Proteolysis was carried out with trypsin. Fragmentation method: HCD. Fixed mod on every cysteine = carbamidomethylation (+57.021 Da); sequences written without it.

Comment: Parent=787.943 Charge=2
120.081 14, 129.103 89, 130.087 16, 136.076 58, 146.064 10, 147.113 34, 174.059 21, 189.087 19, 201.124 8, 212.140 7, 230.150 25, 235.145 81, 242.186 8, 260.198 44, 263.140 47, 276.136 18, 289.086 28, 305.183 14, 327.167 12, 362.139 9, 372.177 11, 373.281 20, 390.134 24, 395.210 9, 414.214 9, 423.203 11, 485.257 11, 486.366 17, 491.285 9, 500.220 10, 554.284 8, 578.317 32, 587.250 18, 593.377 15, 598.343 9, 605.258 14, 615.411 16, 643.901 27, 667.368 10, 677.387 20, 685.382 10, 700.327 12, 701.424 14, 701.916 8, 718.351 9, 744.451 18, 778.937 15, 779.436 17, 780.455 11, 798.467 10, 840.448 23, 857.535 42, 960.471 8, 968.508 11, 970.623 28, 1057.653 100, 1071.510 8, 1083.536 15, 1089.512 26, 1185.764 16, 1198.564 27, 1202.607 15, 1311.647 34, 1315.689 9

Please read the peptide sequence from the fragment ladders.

Taking the precursor at m/z 787.943 with its charge of 2+, we get a neutral mass of 1573.871 Da.

y series, C-terminal residue first, counted from water plus a proton (19.018):
y1 147.113: +128.095 = K
y2 260.198: +113.085 = L/I
y3 373.281: +113.083 = L/I
y4 486.366: +113.085 = L/I
y5 615.411: +129.045 = E
y6 744.451: +129.040 = E
y7 857.535: +113.084 = L/I
y8 970.623: +113.088 = L/I
y9 1057.653: +87.030 = S
MH+ - last y ion: 517.23 = a stretch of undetermined residues

b series, N-terminal end first, starting from the mass of a proton (1.007):
b1 174.059: +173.052 = M with the terminal +42.01
b2 289.086: +115.027 = D
b3 390.134: +101.048 = T
b5 605.258: +215.124 = a gap (could be K + S, in either order)
b6 718.351: +113.093 = L/I
b8 960.471: +242.120 = a gap (could be E + L/I, or K + N, or N + Q, in either order)
b9 1089.512: +129.041 = E
b10 1202.607: +113.095 = L/I
b11 1315.689: +113.082 = L/I
Beyond the last b ion, up to the whole peptide (MH+, less water): 241.18 = a gap (could be K + L/I, in either order)

From b 390.134, y 1057.653 and the neutral mass: 128.10 = K

The match is [+42.0106]-MDTKSILEELLLK (calculated mass 1573.864 Da). The masses do not tell L from I, so that choice is not read from the ladders.

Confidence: 99%
Ion assignments: 129.103 y1-H2O, 130.087 y1-NH3, 146.064 a1, 147.113 y1, 174.059 b1, 201.124 internal SI, 212.140 internal TK-H2O, 230.150 internal TK, 242.186 y2-H2O, 260.198 y2, 289.086 b2, 362.139 a3, 372.177 internal LEE, 373.281 y3, 390.134 b3, 486.366 y4, 500.220 b4-H2O, 587.250 b5-H2O, 593.377 y10^2+, 605.258 b5, 615.411 y5, 643.901 y11^2+, 700.327 b6-H2O, 701.424 y12^2+, 718.351 b6, 744.451 y6, 778.937 p-H2O^2+, 779.436 p-NH3^2+, 857.535 y7, 960.471 b8, 970.623 y8, 1057.653 y9, 1071.510 b9-H2O, 1089.512 b9, 1202.607 b10, 1315.689 b11
Apparently also in the isolation window: YVLDDQYVSSVGTK, charge 2, m/z 787.39; its peaks: 263.140 b2, 305.183 y3, 491.285 y5, 578.317 y6, 677.387 y7, 840.448 y8, 968.508 y9, 1083.536 y10, 1198.564 y11, 1311.647 y12